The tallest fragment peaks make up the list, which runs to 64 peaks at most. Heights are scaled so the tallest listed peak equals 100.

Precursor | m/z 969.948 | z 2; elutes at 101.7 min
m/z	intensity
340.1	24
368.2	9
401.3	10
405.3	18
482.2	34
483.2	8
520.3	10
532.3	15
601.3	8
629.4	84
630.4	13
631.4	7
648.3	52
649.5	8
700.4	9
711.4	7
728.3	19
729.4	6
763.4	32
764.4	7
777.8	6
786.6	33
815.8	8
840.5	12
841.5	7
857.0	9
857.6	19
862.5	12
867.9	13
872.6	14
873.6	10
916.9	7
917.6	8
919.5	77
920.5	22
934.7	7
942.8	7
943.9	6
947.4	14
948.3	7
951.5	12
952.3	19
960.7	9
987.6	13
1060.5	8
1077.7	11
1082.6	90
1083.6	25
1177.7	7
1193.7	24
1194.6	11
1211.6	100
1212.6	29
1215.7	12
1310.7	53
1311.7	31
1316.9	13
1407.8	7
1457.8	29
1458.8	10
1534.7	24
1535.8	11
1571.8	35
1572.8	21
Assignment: [Carbamidomethyl]-FYNFVEYGVDKDTER
Estimated confidence: very likely, 85%
Modified residues: carbamidomethylation on the N-terminus; Share of listed intensity explained: 79%; Bonds covered: 12 of 14; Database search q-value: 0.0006; Organism: Staphylococcus aureus; Measured neutral mass: 1937.881 Da
Ion assignments: 340.1 a_2; 368.2 b_2; 405.3 y_3; 482.2 b_3; 483.2 b_3 M+1; 520.3 y_4; 601.3 a_4; 629.4 b_4; 648.3 y_5; 649.5 y_5 M+1; 700.4 a_5; 711.4 b_5-17; 728.3 b_5; 763.4 y_6; 764.4 y_6 M+1; 786.6 y_13(2+); 840.5 b_6-17; 841.5 b_6-17 M+1; 857.6 b_6; 862.5 y_7; 867.9 y_14(2+); 919.5 y_8; 920.5 y_8 M+1; 1060.5 b_8-17; 1082.6 y_9; 1083.6 y_9 M+1; 1193.7 y_10-18; 1211.6 y_10; 1212.6 y_10 M+1; 1310.7 y_11; 1311.7 y_11 M+1; 1457.8 y_12; 1458.8 y_12 M+1; 1534.7 b_12; 1535.8 b_12 M+1; 1571.8 y_13; 1572.8 y_13 M+1

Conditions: Species sampled: Staphylococcus aureus subsp. aureus str. Newman. Sample details: strain: Newman; material: cells; medium: chemically defined medium without methionine; treatment: methionine addition after methionine deprivation; dose: 10 mM methionine; time: 240 min after methionine addition; method: Orbitrap Elite, label-free. Digestion of the proteins employed trypsin. Fragmented using CID. Fragment tolerance: 0.5 m/z.